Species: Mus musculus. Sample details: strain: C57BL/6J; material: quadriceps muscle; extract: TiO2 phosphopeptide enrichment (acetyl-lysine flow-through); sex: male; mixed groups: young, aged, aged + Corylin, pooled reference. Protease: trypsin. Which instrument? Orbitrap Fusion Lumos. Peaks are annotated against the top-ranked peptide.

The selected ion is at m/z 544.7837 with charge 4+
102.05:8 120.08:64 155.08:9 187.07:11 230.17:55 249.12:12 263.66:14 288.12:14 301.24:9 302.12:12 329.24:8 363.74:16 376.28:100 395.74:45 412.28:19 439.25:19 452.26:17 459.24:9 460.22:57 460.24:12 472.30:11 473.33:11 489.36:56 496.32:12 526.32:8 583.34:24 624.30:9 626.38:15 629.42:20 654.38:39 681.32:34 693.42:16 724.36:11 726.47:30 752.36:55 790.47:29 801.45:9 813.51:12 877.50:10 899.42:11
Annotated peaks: y1 (376.28), imm. F (120.08), y2 (489.36), tag ion (230.17), b5 (752.36), y5 2+ (395.74), b5-H3PO4 (654.38), b4 (681.32), y5-CH4SO (726.47), y5 (790.47), b4-H3PO4 (583.34), y4-CH4SO (629.42), b2-H3PO4 (412.28), y6 2+ (439.25), y5-CH4SO 2+ (363.74), y4 (693.42), int. TGE (288.12), int. PGM[Oxidation] (302.12), int. FT (249.12), y6-CH4SO (813.51), b6 (899.42), a5 (724.36), int. GE (187.07), y6 (877.50), a1 (301.24), b3 (624.30), b6-H3PO4 (801.45), int. PG (155.08), b3-H3PO4 (526.32), b1 (329.24), imm. E (102.05)
Matches:
* [TMT6plex]-VT[Phospho]NGAFTGEISPGM[Oxidation]IK[TMT6plex] (prob. 0.99)
Calculated monoisotopic mass: 2175.1053 Da
Backbone bonds with an ion: 10 of 15
Residues whose order the peaks leave open: T2-N3, T7-I10, G13-M14